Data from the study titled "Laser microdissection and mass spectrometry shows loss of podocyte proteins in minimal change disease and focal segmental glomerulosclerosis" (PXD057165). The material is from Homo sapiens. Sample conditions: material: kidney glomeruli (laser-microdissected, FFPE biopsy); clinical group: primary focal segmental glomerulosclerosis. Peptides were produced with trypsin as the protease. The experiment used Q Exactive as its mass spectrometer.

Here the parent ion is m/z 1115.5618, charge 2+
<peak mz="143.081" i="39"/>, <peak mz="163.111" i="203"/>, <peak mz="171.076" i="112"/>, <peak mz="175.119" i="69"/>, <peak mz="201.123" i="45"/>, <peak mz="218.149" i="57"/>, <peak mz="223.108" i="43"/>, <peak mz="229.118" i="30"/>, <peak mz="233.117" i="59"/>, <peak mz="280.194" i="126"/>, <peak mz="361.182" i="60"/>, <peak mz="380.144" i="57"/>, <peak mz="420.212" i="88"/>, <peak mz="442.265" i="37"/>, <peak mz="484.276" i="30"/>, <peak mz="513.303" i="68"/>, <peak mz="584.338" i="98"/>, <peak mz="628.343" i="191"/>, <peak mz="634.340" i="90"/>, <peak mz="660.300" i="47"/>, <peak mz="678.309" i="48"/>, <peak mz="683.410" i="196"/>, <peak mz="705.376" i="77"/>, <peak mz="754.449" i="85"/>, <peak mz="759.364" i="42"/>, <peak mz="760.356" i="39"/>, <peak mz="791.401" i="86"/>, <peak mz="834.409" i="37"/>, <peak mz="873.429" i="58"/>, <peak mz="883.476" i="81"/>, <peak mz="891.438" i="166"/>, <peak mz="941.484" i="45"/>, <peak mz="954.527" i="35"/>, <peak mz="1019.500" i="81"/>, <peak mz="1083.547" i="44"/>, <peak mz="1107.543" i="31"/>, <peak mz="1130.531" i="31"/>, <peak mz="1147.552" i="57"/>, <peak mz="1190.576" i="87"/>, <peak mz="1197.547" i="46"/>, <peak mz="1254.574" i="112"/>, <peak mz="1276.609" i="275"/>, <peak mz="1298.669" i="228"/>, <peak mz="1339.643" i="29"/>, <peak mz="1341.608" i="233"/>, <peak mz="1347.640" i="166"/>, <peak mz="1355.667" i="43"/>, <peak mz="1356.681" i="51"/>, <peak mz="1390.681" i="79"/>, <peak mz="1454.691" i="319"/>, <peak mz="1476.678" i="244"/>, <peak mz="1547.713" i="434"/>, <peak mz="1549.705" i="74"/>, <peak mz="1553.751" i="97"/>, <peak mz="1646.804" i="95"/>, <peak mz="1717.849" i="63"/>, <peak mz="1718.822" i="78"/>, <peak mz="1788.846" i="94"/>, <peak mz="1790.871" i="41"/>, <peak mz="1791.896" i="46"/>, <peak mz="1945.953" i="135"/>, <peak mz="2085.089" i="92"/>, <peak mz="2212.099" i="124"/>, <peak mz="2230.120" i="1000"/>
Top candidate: AKLEAAVAEAEQQGEATLSDAK [0.99]
Molecular formula: C93H156N26O37
Measured neutral mass: 2229.109 Da
Residues the ladder does not order: A1-E4, T17-L18, S19-D20, A21-K22
Fragment annotation: 2230.120 (precursor), 1547.713 (y15), 1276.609 (y12), 1476.678 (y14), 683.410 (b7), 1347.640 (y13), 891.438 (y9), 584.338 (b6), 1646.804 (y16), 1788.846 (y18), 634.340 (y6), 420.212 (y4), 754.449 (b8), 883.476 (b9), 1019.500 (y10), 705.376 (y7), 513.303 (b5), 1717.849 (y17), 873.429 (y9-H2O), 218.149 (y2), 1147.552 (y11), 201.123 (y2-NH3), 1083.547 (b11), 442.265 (b4), 834.409 (y8), 954.527 (b10), 1130.531 (y11-NH3)